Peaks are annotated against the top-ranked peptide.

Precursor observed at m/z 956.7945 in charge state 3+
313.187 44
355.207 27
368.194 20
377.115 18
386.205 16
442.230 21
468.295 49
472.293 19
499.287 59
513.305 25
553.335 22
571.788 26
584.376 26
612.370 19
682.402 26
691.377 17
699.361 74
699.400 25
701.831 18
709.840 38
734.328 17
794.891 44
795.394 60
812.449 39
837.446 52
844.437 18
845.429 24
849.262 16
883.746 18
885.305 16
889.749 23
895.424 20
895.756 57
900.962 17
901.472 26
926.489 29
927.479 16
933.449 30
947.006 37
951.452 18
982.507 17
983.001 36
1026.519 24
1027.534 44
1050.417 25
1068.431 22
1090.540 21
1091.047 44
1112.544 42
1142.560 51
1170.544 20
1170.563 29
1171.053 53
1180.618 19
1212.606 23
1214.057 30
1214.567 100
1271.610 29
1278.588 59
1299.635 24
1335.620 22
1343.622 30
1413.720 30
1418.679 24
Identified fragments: y(3) +HAK (355.207) | y(4) +I (468.295) | y(6) +C[Carbamidomethyl]A (699.361) | y(7) +L (812.449) | y(8) +N (926.489) | y(9) +T (1027.534) | y(10) +D (1142.560) | y(10)++ (571.788) | y(11) +E (1271.610) | y(12) +F (1418.679) | y(12)++ (709.840) | y(14)++ +GL (794.891) | y(15)++ +V (844.437) | y(16)++ +L (900.962) | y(17)++ +Y (982.507) | y(19)++ +ES (1090.540) | y(20)++ +C[Carbamidomethyl] (1170.544) | y(21)++ +S (1214.057) | y(22)++ +E (1278.588) | b(3) +ALQ (313.187) | b(4) +E (442.230) | b(9) (1068.431) | b(9)-H2O (1050.417) | ESC[Carbamidomethyl] internal (377.115) | y(14)++ M+1 (795.394) | y(16)++ M+1 (901.472) | y(17)++ M+1 (983.001) | y(19)++ M+1 (1091.047) | y(20)++ M+1 (1171.053)
Matches:
#1 ALQESC[Carbamidomethyl]ESYLVGLFEDTNLC[Carbamidomethyl]AIHAK (confident)
Modifications: carbamidomethylation on C6 and carbamidomethylation on C20
Matched intensity: 51%
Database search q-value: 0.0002
From protein: Histone H3 (B2ZF73)
Position in protein: 92-116

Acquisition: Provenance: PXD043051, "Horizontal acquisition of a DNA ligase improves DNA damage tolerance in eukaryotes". Sample: Adineta vaga. The sample: material: whole animal soluble protein extract. Proteins were digested with trypsin. Source instrument: timsTOF Pro.